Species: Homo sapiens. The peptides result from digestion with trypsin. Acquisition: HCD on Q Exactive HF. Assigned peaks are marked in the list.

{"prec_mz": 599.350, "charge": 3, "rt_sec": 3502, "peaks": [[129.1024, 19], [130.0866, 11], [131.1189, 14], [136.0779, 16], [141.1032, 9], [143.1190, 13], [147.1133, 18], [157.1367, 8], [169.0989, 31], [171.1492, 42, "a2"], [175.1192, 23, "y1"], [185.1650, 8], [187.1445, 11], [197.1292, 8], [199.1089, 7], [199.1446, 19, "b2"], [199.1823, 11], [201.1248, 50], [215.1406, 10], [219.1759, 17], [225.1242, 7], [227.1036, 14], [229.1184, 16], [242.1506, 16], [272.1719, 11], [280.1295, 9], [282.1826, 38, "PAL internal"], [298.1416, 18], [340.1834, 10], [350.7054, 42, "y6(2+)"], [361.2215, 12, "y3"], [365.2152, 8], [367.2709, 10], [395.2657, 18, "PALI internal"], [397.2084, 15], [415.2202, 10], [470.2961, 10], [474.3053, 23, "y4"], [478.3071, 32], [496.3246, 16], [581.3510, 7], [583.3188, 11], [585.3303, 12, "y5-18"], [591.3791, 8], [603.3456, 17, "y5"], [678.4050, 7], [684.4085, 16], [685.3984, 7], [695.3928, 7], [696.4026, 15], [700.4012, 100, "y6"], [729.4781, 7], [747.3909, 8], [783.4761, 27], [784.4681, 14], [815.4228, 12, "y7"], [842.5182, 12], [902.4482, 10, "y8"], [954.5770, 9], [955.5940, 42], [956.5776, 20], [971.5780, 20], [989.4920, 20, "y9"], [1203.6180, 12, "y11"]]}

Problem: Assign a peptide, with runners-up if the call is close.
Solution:
#1 VVPALITLSSDPEISVR - almost certain, 99%

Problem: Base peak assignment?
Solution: The ion y6 accounts for m/z 700.4012: the last 6 residues (PEISVR), charge 1+.

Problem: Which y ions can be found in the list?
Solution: y1, y3, y4, y5, y6, y7, y8, y9 and y11.

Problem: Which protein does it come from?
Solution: Isoform 2 of RAB11-binding protein RELCH (RELCH, Q9P260-2), residues 1038 to 1054.

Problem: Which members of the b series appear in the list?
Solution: b2.